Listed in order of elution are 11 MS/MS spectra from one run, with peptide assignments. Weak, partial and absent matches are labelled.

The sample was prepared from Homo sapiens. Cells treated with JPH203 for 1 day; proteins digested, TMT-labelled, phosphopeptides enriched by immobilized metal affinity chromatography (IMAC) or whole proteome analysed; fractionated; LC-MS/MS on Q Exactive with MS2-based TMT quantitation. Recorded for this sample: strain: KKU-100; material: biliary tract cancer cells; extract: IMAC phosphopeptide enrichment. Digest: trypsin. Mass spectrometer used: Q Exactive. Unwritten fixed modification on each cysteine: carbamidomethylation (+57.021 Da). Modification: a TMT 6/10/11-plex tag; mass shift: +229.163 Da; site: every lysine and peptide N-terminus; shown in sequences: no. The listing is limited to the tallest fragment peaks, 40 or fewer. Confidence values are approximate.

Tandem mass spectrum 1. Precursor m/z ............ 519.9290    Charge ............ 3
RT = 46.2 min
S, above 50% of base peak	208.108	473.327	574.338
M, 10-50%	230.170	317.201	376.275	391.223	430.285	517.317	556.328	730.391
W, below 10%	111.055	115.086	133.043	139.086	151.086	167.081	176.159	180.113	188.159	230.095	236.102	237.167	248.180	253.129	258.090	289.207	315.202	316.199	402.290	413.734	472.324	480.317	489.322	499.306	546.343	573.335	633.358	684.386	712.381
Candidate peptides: {"SLSGSS[Phospho]PCPK": "90%", "SLSGS[Phospho]SPCPK": "5%"}
These differ only in where the modification sits.
Peaks accounted for for the first candidate:
473.33	y2
574.34	b4
376.28	y1
230.17	whole tag
517.32	b3
430.29	b2
317.20	b1
556.33	b4-H2O
730.39	b6-H3PO4
237.17	y2 2+
546.34	a4
633.36	y3
402.29	a2
499.31	b3-H2O
489.32	a3
230.10	internal-PC-CO
289.21	a1
133.04	immonium C(cam)
258.09	internal-PC

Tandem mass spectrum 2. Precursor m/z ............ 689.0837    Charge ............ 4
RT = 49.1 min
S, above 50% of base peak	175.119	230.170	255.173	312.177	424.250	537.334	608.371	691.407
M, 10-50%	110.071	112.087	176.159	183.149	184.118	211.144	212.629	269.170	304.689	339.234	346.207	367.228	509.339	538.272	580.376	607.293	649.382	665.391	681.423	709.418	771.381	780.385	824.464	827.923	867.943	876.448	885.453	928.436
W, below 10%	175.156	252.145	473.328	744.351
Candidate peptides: {"HGLAT[Phospho]PPLSSTLRSPSHS[Phospho]PEHR": "55%", "HGLATPPLSSTLRS[Phospho]PSHS[Phospho]PEHR": "30%"}
These differ only in where the modification sits.
Peaks accounted for for the first candidate:
424.25	b2
537.33	b3
608.37	b4
230.17	whole tag
691.41	b5-H3PO4
175.12	y1
312.18	y2
538.27	y4
367.23	b1
509.34	a3
110.07	immonium H
183.15	internal-PL-CO
346.21	b5-H3PO4 2+
269.17	b3 2+
771.38	b5-H2O
928.44	y8-H3PO4
304.69	b4 2+
885.45	y16-H3PO4 2+
184.12	b1 2+
580.38	a4
607.29	y5-H3PO4
339.23	a1
780.39	y14-H3PO4 2+
212.63	b2 2+
112.09	immonium R-NH3
211.14	internal-PL
744.35	y6-H3PO4

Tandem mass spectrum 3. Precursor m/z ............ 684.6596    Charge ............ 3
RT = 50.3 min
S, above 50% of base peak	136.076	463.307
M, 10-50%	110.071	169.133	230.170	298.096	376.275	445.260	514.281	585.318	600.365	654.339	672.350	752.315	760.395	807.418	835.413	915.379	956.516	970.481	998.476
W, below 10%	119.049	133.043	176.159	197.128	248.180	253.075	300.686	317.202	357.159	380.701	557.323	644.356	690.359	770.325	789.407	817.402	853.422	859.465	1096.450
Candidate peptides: {"SQS[Phospho]ASYYPVCHSK": "98%"}
Peaks accounted for:
136.08	immonium Y
463.31	y2
230.17	whole tag
110.07	immonium H
672.35	b5-H3PO4
600.37	y3
835.41	b6-H3PO4
760.40	y4
376.28	y1
752.32	b5-H2O
585.32	b4-H3PO4
514.28	b3-H3PO4
169.13	internal-PV-CO
956.52	y6
998.48	b7-H3PO4
915.38	b6-H2O
445.26	b2
298.10	internal-CH
317.20	b1
197.13	internal-PV
300.69	y3 2+
133.04	immonium C(cam)
859.47	y5
380.70	y4 2+
357.16	internal-PVC
1096.45	b7
770.33	b5

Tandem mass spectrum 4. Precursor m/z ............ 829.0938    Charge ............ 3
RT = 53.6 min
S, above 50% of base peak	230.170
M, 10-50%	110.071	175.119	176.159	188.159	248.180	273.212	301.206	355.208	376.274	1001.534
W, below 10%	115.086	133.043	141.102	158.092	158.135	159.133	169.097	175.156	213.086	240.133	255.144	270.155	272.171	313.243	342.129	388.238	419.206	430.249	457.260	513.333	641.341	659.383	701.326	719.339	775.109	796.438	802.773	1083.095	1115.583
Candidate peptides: {"ASSEDT[Phospho]LNKPGSTAASGVVR": "70%", "ASS[Phospho]EDTLNKPGSTAASGVVR": "20%"}
These differ only in where the modification sits.
Peaks accounted for for the first candidate:
230.17	whole tag
1001.53	y11
175.12	y1
301.21	b1
273.21	a1
158.09	y1-NH3
388.24	b2
701.33	b5-H2O
719.34	b5
659.38	y7
457.26	b3-H2O
796.44	parent-H3PO4 3+

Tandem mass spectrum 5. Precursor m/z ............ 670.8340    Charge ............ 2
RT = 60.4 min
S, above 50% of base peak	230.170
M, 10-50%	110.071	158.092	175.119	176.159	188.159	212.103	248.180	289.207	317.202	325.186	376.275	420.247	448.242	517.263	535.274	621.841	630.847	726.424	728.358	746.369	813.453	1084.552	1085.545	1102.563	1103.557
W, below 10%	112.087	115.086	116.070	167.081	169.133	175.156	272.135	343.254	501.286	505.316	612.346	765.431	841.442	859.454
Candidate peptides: {"SMS[Phospho]PNLLNR": "99%"}
Peaks accounted for:
230.17	whole tag
175.12	y1
517.26	b3-H3PO4
726.42	y6
317.20	b1
728.36	b5-H3PO4
621.84	parent-H3PO4 2+
448.24	b2
325.19	internal-PNL
420.25	a2
158.09	y1-NH3
289.21	a1
272.14	y2-NH3
112.09	immonium R-NH3
612.35	y5-NH3
841.44	b6-H3PO4

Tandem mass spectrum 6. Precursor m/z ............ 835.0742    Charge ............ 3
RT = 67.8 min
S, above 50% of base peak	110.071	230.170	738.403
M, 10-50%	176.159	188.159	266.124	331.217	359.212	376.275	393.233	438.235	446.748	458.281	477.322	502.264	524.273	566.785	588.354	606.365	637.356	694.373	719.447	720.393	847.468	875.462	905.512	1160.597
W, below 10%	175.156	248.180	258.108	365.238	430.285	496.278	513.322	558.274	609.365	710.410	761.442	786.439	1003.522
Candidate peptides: {"YMLTHQELAS[Phospho]DGEIETK": "99%"}
Peaks accounted for:
110.07	immonium H
230.17	whole tag
738.40	b4
376.28	y1
637.36	b3
524.27	b2
477.32	y2
606.37	y3
905.51	y6
720.39	b4-H2O
502.26	b6 2+
393.23	b1
566.79	b7 2+
875.46	b5
719.45	y4
588.35	y3-H2O
438.24	b5 2+
847.47	a5
1160.60	y9-H3PO4
266.12	internal-HQ
258.11	internal-QE
365.24	a1
710.41	a4
496.28	a2
609.37	a3
1003.52	b6
558.27	b7-NH3 2+

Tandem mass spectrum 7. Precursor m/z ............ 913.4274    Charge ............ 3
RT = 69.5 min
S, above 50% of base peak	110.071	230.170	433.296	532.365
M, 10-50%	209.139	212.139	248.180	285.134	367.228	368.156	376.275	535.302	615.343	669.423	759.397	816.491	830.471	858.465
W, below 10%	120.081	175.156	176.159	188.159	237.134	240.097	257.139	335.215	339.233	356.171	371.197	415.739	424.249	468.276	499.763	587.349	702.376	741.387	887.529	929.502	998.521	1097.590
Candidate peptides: {"HTFSGVAS[Phospho]VES[Phospho]SSGEAFHVGK": "35%", "HTFSGVAS[Phospho]VESSS[Phospho]GEAFHVGK": "30%", "HTFSGVAS[Phospho]VESS[Phospho]SGEAFHVGK": "25%"}
These differ only in where the modification sits.
Peaks accounted for for the first candidate:
433.30	y2
230.17	whole tag
532.37	y3
110.07	immonium H
669.42	y4
858.47	b6
376.28	y1
759.40	b5
367.23	b1
830.47	a6
816.49	y5
615.34	b3
209.14	internal-HV-CO
285.13	internal-FH
702.38	b4
468.28	b2
1097.59	b9-H3PO4
335.22	y4 2+
120.08	immonium F
998.52	b8-H3PO4
237.13	internal-HV
339.23	a1
929.50	b7
887.53	y6
499.76	b8-H3PO4 2+
257.14	internal-FH-CO
587.35	a3
356.17	internal-AFH
371.20	b5-H2O 2+
741.39	b5-H2O

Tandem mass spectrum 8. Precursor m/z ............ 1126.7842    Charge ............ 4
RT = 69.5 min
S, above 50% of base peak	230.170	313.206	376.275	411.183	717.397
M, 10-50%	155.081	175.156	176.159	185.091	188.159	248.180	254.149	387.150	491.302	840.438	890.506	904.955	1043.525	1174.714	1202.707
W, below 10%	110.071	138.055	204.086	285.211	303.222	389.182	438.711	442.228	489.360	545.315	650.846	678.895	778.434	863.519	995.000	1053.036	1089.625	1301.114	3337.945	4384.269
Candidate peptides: {"T[Phospho]PPRDLPTIPGVTSPSSDEPPM[Oxidation]EASQSHLRNS[Phospho]PEDK": "60%", "T[Phospho]PPRDLPTIPGVTSPSSDEPPM[Oxidation]EASQS[Phospho]HLRNSPEDK": "10%", "T[Phospho]PPRDLPTIPGVTSPSSDEPPM[Oxidation]EAS[Phospho]QSHLRNSPEDK": "10%"}
These differ only in where the modification sits.
Peaks accounted for for the first candidate:
230.17	whole tag
376.28	y1
717.40	y4
411.18	b1
491.30	y2
387.15	internal-PSSD
1202.71	b9-H3PO4
254.15	internal-PGV
840.44	y13-H3PO4 2+
904.96	y14-H3PO4 2+
438.71	b5 2+
442.23	internal-PGVTS
678.90	b11-H3PO4 2+
1089.63	b8-H3PO4
650.85	b9 2+
545.32	b8-H3PO4 2+
110.07	immonium H
778.43	b5-H3PO4

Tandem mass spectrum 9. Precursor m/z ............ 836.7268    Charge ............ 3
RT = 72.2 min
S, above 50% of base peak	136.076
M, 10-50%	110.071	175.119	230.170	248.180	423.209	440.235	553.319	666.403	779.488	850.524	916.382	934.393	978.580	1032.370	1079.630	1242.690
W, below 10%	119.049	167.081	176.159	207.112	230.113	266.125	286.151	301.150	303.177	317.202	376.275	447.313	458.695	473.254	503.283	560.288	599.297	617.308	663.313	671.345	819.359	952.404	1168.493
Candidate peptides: {"SSS[Phospho]SGSDDYAYTQALLLHQR": "35%", "SS[Phospho]SSGSDDYAYTQALLLHQR": "35%", "SSSS[Phospho]GSDDYAYTQALLLHQR": "20%", "SSSSGS[Phospho]DDYAYTQALLLHQR": "10%"}
These differ only in where the modification sits.
Peaks accounted for for the first candidate:
136.08	immonium Y
230.17	whole tag
934.39	b8-H3PO4
1032.37	b8
110.07	immonium H
175.12	y1
850.52	y7
779.49	y6
440.24	y3
666.40	y5
553.32	y4
1079.63	y9
978.58	y8
1242.69	y10
423.21	y3-NH3
473.25	b3-H3PO4
303.18	y2
317.20	b1
230.11	internal-TQ
1168.49	b10-H3PO4
560.29	b4-H3PO4
266.13	internal-HQ
819.36	b7-H3PO4
617.31	b5-H3PO4
301.15	internal-TQA
286.15	y2-NH3

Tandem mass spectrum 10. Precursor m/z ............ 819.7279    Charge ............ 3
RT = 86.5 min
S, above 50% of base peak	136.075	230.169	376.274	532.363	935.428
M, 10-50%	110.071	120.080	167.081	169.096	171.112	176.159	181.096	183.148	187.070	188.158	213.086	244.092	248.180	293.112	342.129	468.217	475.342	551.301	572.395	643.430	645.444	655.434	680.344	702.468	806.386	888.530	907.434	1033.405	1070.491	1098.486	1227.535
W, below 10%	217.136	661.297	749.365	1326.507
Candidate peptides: {"TGYES[Phospho]GEYEMLGEGLGVK": "99%"}
Peaks accounted for:
136.08	immonium Y
376.27	y1
532.36	y3
230.17	whole tag
935.43	b7-H3PO4
702.47	y5
1033.41	b7
475.34	y2
293.11	internal-YE
806.39	b6-H3PO4
187.07	internal-GE
1227.54	b9-H3PO4
888.53	y7
171.11	internal-LG
551.30	b3
244.09	internal-GEG
1098.49	b8-H3PO4
645.44	y4
680.34	b4
749.37	b5-H3PO4

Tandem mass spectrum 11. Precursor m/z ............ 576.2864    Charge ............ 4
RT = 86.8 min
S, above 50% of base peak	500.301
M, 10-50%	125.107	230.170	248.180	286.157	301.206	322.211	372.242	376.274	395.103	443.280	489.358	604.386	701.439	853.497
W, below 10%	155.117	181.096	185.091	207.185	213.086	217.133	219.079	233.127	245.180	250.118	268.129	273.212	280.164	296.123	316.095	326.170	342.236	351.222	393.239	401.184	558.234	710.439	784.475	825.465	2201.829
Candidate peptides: {"AAAGPLDMS[Phospho]LPST[Phospho]PDIK": "55%", "AAAGPLDMSLPS[Phospho]T[Phospho]PDIK": "40%"}
These differ only in where the modification sits.
Peaks accounted for for the first candidate:
500.30	b4
376.27	y1
489.36	y2
443.28	b3
230.17	whole tag
372.24	b2
301.21	b1
701.44	y4
604.39	y3
825.47	b7
710.44	b6
784.48	y5-H3PO4
326.17	internal-PLD
213.09	internal-PD
245.18	y2 2+
351.22	y4 2+
185.09	internal-PS
273.21	a1